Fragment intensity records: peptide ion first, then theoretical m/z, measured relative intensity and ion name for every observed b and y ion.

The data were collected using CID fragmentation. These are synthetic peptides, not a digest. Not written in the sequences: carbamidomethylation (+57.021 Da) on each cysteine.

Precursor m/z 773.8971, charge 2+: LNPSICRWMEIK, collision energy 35
peak 228.134 1 b2
peak 260.197 7 y2
peak 325.187 1 b3
peak 389.239 2 y3
peak 412.219 1 b4
peak 421.221 1 b7^2+
peak 514.261 1 b8^2+
peak 520.280 2 y4
peak 525.303 1 b5
peak 568.291 1 y8^2+
peak 579.781 1 b9^2+
peak 611.807 1 y9^2+
peak 644.302 7 b10^2+
peak 660.334 100 y10^2+
peak 685.334 2 b6
peak 700.844 4 b11^2+
peak 706.359 3 y5
peak 717.355 11 y11^2+
peak 841.435 3 b7
peak 862.460 2 y6
peak 1022.491 7 y7
peak 1027.514 3 b8
peak 1135.575 3 y8
peak 1158.555 7 b9
peak 1222.607 2 y9
peak 1287.597 23 b10
peak 1319.660 10 y10
peak 1400.681 9 b11
peak 1433.703 1 y11

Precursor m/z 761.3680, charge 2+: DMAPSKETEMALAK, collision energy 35
peak 218.150 1 y2
peak 247.075 5 b2
peak 318.112 3 b3
peak 331.234 2 y3
peak 380.171 1 b7^2+
peak 382.205 1 y7^2+
peak 402.271 3 y4
peak 415.165 1 b4
peak 495.216 1 b9^2+
peak 502.197 2 b5
peak 510.773 6 y9^2+
peak 533.312 7 y5
peak 554.289 4 y10^2+
peak 560.736 3 b10^2+
peak 596.255 5 b11^2+
peak 602.816 100 y11^2+
peak 630.292 3 b6
peak 638.334 40 y12^2+
peak 652.797 2 b12^2+
peak 662.354 4 y6
peak 688.315 5 b13^2+
peak 703.855 42 y13^2+
peak 763.402 1 y7
peak 860.382 1 b8
peak 892.444 16 y8
peak 989.424 5 b9
peak 1020.539 5 y9
peak 1107.571 6 y10
peak 1120.465 1 b10
peak 1191.502 5 b11
peak 1204.624 23 y11
peak 1275.661 2 y12
peak 1304.586 5 b12
peak 1375.623 6 b13

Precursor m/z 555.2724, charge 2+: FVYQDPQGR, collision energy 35
peak 175.119 2 y1
peak 229.130 1 y4^2+
peak 232.140 5 y2
peak 247.144 34 b2
peak 350.672 1 y6^2+
peak 360.199 1 y3
peak 410.207 13 b3
peak 432.204 94 y7^2+
peak 457.252 65 y4
peak 481.738 5 y8^2+
peak 538.266 22 b4
peak 572.279 47 y5
peak 653.293 28 b5
peak 700.337 34 y6
peak 750.346 1 b6
peak 863.401 100 y7
peak 878.404 4 b7
peak 935.426 2 b8
peak 962.469 2 y8

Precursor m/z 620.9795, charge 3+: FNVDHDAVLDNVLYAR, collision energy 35
peak 175.119 1 y1
peak 246.156 4 y2
peak 261.655 1 y4^2+
peak 262.119 2 b2
peak 307.140 1 b5^2+
peak 311.190 1 y5^2+
peak 361.187 1 b3
peak 368.211 1 y6^2+
peak 400.172 3 b7^2+
peak 409.219 41 y3
peak 425.725 2 y7^2+
peak 449.706 5 b8^2+
peak 476.214 1 b4
peak 482.267 8 y8^2+
peak 506.248 10 b9^2+
peak 522.303 96 y4
peak 531.801 1 y9^2+
peak 563.762 15 b10^2+
peak 567.319 1 y10^2+
peak 621.372 1 y5
peak 670.318 100 b12^2+
peak 693.362 1 y12^2+
peak 726.859 31 b13^2+
peak 728.300 7 b6
peak 735.415 7 y6
peak 750.876 1 y13^2+
peak 799.337 5 b7
peak 800.410 7 y14^2+
peak 808.391 7 b14^2+
peak 843.910 5 b15^2+
peak 850.442 12 y7
peak 857.431 3 y15^2+
peak 898.405 14 b8
peak 963.526 4 y8
peak 1011.489 5 b9
peak 1062.594 1 y9
peak 1126.516 2 b10
peak 1240.559 2 b11
peak 1339.628 1 b12
peak 1452.712 1 b13

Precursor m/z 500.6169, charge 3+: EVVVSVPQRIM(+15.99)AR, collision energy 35
peak 175.119 1 y1
peak 229.118 3 b2
peak 246.156 1 y2
peak 328.187 2 b3
peak 331.692 2 y5^2+
peak 393.191 2 y3
peak 395.721 1 y6^2+
peak 427.255 2 b4
peak 444.248 56 y7^2+
peak 493.782 18 y8^2+
peak 506.276 1 y4
peak 514.287 1 b5
peak 537.298 100 y9^2+
peak 554.330 2 b10^2+
peak 586.832 48 y10^2+
peak 613.356 1 b6
peak 627.847 1 b11^2+
peak 636.366 28 y11^2+
peak 662.377 1 y5
peak 663.366 1 b12^2+
peak 790.435 1 y6

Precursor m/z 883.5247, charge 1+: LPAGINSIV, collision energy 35
peak 282.181 2 b3
peak 318.202 1 y3
peak 339.203 26 b4
peak 432.245 1 y4
peak 452.287 29 b5
peak 545.329 1 y5
peak 566.330 32 b6
peak 602.351 2 y6
peak 653.362 43 b7
peak 673.388 4 y7
peak 766.446 100 b8
peak 770.441 22 y8

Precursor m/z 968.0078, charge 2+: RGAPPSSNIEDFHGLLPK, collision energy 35
peak 285.167 2 b3
peak 357.250 2 y3
peak 382.220 1 b4
peak 470.334 1 y4
peak 479.272 1 b5
peak 505.257 1 b10^2+
peak 527.355 5 y5
peak 528.280 2 y9^2+
peak 562.770 1 b11^2+
peak 566.305 2 b6
peak 636.304 1 b12^2+
peak 653.337 1 b7
peak 664.414 2 y6
peak 685.359 1 y12^2+
peak 704.834 15 b13^2+
peak 728.875 1 y13^2+
peak 733.345 52 b14^2+
peak 767.379 3 b8
peak 777.402 7 y14^2+
peak 789.887 90 b15^2+
peak 811.482 21 y7
peak 825.928 2 y15^2+
peak 846.429 100 b16^2+
peak 861.446 2 y16^2+
peak 880.464 4 b9
peak 889.957 1 y17^2+
peak 894.955 2 b17^2+
peak 926.509 5 y8
peak 1009.506 6 b10
peak 1055.552 1 y9
peak 1124.533 40 b11
peak 1168.636 1 y10
peak 1271.601 9 b12
peak 1369.711 1 y12
peak 1408.660 6 b13
peak 1465.682 1 b14
peak 1553.796 1 y14
peak 1578.766 7 b15
peak 1650.849 1 y15
peak 1691.850 8 b16
peak 1721.886 1 y16
peak 1778.907 1 y17

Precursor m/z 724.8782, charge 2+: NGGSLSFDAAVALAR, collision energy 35
peak 229.093 2 b3
peak 246.156 8 y2
peak 316.125 7 b4
peak 336.214 1 y7^2+
peak 359.240 14 y3
peak 429.209 6 b5
peak 430.277 45 y4
peak 467.261 1 y9^2+
peak 510.777 1 y10^2+
peak 516.241 7 b6
peak 529.346 22 y5
peak 567.319 1 y11^2+
peak 600.383 20 y6
peak 639.346 3 y13^2+
peak 663.310 4 b7
peak 671.420 15 y7
peak 778.337 7 b8
peak 786.447 42 y8
peak 849.374 4 b9
peak 920.411 6 b10
peak 933.515 57 y9
peak 1019.479 15 b11
peak 1020.547 100 y10
peak 1090.516 7 b12
peak 1133.631 25 y11
peak 1203.600 6 b13
peak 1220.663 7 y12
peak 1274.638 3 b14
peak 1277.685 2 y13
peak 1334.706 1 y14

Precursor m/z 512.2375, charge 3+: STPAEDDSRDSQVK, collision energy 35
peak 147.113 1 y1
peak 189.087 10 b2
peak 231.140 1 y4^2+
peak 246.181 1 y2
peak 286.140 1 b3
peak 357.177 1 b4
peak 374.240 1 y3
peak 410.220 57 y7^2+
peak 461.272 1 y4
peak 467.733 4 y8^2+
peak 480.207 1 b9^2+
peak 525.247 1 y9^2+
peak 537.720 1 b10^2+
peak 576.299 1 y5
peak 581.236 1 b11^2+
peak 589.768 3 y10^2+
peak 601.246 1 b6
peak 625.286 5 y11^2+
peak 645.266 1 b12^2+
peak 673.813 100 y12^2+
peak 694.800 1 b13^2+
peak 716.273 1 b7
peak 732.400 1 y6
peak 803.305 1 b8
peak 819.432 1 y7
peak 934.459 1 y8
peak 1049.486 1 y9
peak 1249.566 1 y11

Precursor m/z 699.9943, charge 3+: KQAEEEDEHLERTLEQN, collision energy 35
peak 229.124 1 b4^2+
peak 257.161 2 b2
peak 261.119 5 y2
peak 328.198 2 b3
peak 358.167 1 b6^2+
peak 390.162 6 y3
peak 445.222 1 y7^2+
peak 457.241 3 b4
peak 480.201 1 b8^2+
peak 501.764 2 y8^2+
peak 503.246 3 y4
peak 548.731 40 b9^2+
peak 570.294 21 y9^2+
peak 586.283 7 b5
peak 604.294 7 y5
peak 605.273 19 b10^2+
peak 634.815 39 y10^2+
peak 669.794 10 b11^2+
peak 692.329 11 y11^2+
peak 715.326 3 b6
peak 747.845 18 b12^2+
peak 756.850 4 y12^2+
peak 760.395 11 y6
peak 798.368 8 b13^2+
peak 821.371 9 y13^2+
peak 830.353 84 b7
peak 854.910 69 b14^2+
peak 885.892 8 y14^2+
peak 889.437 27 y7
peak 919.432 100 b15^2+
peak 921.411 49 y15^2+
peak 959.395 21 b8
peak 983.461 33 b16^2+
peak 985.440 74 y16^2+
peak 1002.521 23 y8
peak 1096.454 3 b9
peak 1139.580 4 y9
peak 1209.538 1 b10
peak 1268.623 2 y10
peak 1338.581 1 b11
peak 1383.650 1 y11
peak 1494.682 1 b12
peak 1512.693 1 y12

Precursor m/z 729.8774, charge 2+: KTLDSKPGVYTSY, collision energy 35
peak 230.150 3 b2
peak 269.113 8 y2
peak 337.198 1 b6^2+
peak 343.234 3 b3
peak 370.161 4 y3
peak 414.235 2 b8^2+
peak 458.261 52 b4
peak 463.769 1 b9^2+
peak 501.251 1 y9^2+
peak 533.224 9 y4
peak 545.293 21 b5
peak 545.301 21 b10^2+
peak 558.764 1 y10^2+
peak 595.824 19 b11^2+
peak 615.306 1 y11^2+
peak 632.293 3 y5
peak 639.340 34 b12^2+
peak 665.830 2 y12^2+
peak 673.388 59 b6
peak 770.441 2 b7
peak 786.367 87 y7
peak 827.462 3 b8
peak 914.462 12 y8
peak 926.531 45 b9
peak 1001.494 100 y9
peak 1089.594 23 b10
peak 1116.521 22 y10
peak 1190.642 5 b11
peak 1229.605 33 y11
peak 1277.674 1 b12
peak 1330.652 49 y12

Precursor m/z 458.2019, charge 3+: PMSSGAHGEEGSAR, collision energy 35
peak 167.098 1 y3^2+
peak 175.119 2 y1
peak 229.101 9 b2
peak 246.156 1 y2
peak 316.133 3 b3
peak 324.651 1 y6^2+
peak 333.188 1 y3
peak 334.645 8 b7^2+
peak 353.162 1 y7^2+
peak 363.155 2 b8^2+
peak 390.210 5 y4
peak 403.165 1 b4
peak 421.691 7 y8^2+
peak 427.677 5 b9^2+
peak 485.720 5 y10^2+
peak 492.198 5 b10^2+
peak 519.252 6 y5
peak 520.709 3 b11^2+
peak 529.237 13 y11^2+
peak 531.223 3 b6
peak 572.753 100 y12^2+
peak 599.743 1 b13^2+
peak 638.273 32 y13^2+
peak 648.295 3 y6
peak 668.282 1 b7
peak 705.316 13 y7
peak 725.304 1 b8
peak 842.375 2 y8
peak 854.346 1 b9
peak 913.412 1 y9
peak 970.434 1 y10
peak 983.389 1 b10
peak 1127.442 1 b12